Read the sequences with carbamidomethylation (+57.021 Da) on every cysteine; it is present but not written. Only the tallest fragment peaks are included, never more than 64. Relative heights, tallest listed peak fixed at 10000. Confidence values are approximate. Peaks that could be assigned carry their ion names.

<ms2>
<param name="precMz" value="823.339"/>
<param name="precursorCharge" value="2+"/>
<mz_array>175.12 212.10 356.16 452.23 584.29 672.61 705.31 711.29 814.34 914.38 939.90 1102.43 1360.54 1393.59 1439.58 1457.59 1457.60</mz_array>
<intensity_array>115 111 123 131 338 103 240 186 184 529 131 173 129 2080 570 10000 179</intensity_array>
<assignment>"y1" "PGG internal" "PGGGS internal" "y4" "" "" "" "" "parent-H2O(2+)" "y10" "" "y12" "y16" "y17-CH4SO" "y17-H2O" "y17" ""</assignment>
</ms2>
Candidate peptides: {"STPGGGSGMGGSGM[+15.9949]GGYGR": 0.85}
Modified residues: oxidation on M14
Matched intensity: 92%
Protein match: Heterogeneous nuclear ribonucleoprotein H3 (HNRNPH3, P31942)
Neutral mass: 1644.663 Da
Order not fixed by the main ion series: S1-T2, G4-S7, G8-M9, G10-G15, G16-G18

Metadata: Taxon: Homo sapiens. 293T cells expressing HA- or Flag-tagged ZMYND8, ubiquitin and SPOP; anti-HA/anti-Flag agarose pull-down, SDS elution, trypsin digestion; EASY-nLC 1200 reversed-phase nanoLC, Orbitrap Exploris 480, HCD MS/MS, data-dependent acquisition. The digest was prepared with trypsin. Fragment peaks have been charge-reduced to 1+ wherever their charge could be determined.